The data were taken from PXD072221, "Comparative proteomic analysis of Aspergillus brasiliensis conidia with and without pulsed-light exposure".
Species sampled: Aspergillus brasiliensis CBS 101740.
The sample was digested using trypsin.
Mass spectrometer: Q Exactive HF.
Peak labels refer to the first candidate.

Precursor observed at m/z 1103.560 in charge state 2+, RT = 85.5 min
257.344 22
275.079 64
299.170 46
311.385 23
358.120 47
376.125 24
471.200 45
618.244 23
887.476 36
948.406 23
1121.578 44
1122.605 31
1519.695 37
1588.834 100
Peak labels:
b(2)	275.08
b(3)-H2O	358.12
b(3)	376.13
b(4)-H2O	471.20
b(5)	618.24
y(9)	887.48
y(11)	1121.58
y(16)	1588.83
Top hit: NC[Carbamidomethyl]TIEPGSLISFGVEIADGVK
Assignment confidence: 90%
Other possibilities: none close
Formula: C96H156N24O33S
Calculated monoisotopic mass: 2205.0987 Da
Bonds covered: 5 of 20
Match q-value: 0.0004
Protein: Mannose-1-phosphate guanyltransferase (ASPBRDRAFT_173662, A0A1L9UN99)
Taxon: Aspergillus brasiliensis
Neutral mass: 2205.105 Da
Stretches of unproven order: N1-C2, I4-E5, P6-I10, S11-F12, G13-K21